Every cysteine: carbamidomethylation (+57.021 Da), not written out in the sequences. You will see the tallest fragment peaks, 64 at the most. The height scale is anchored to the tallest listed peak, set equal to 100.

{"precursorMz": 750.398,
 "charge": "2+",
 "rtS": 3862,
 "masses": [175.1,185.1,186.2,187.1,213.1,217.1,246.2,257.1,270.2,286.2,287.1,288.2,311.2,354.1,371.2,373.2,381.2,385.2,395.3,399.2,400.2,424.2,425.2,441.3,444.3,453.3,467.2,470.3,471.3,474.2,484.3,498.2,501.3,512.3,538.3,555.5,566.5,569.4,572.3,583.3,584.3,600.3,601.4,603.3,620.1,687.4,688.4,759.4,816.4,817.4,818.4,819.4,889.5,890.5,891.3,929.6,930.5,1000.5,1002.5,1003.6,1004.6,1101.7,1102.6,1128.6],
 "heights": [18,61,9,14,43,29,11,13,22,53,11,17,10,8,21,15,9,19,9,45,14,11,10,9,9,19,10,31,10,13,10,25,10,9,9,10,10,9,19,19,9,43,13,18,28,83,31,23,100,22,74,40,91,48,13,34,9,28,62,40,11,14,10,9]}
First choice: LVGEVLAMSPQEAR - 0.99
Mods: none; Elemental formula: C64H110N18O21S; Theoretical neutral mass: 1498.7814 Da; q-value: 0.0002; Residues the ladder does not order: L1-V2, P10-E12
Matched peaks:
- y8, 889.5
- y6, 687.4
- y7, 818.4
- y9, 1002.5
- a2, 185.1
- y8 13C, 890.5
- b4, 399.2
- b2, 213.1
- y5, 600.3
- y7 13C, 819.4
- y9 13C, 1003.6
- y6 13C, 688.4
- a5, 470.3
- b5, 498.2
- b3, 270.2
- a4, 371.2
- y5-17, 583.3
- y1, 175.1
- b4 13C, 400.2
- y10, 1101.7
- y5 13C, 601.4
- y2, 246.2
- y10 13C, 1102.6
- y5-17 13C, 584.3
- b4-18, 381.2

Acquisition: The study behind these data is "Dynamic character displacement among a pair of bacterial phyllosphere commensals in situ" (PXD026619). The study covers Rhizobium sp. Leaf68 and Sphingomonas sp. Leaf257. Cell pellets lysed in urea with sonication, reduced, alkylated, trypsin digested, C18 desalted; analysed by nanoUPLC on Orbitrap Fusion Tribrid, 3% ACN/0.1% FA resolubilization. The sample was digested using trypsin. Fragmentation was carried out by HCD, with Orbitrap Fusion as the instrument. MS2 resolution: low (0.5 m/z tolerance).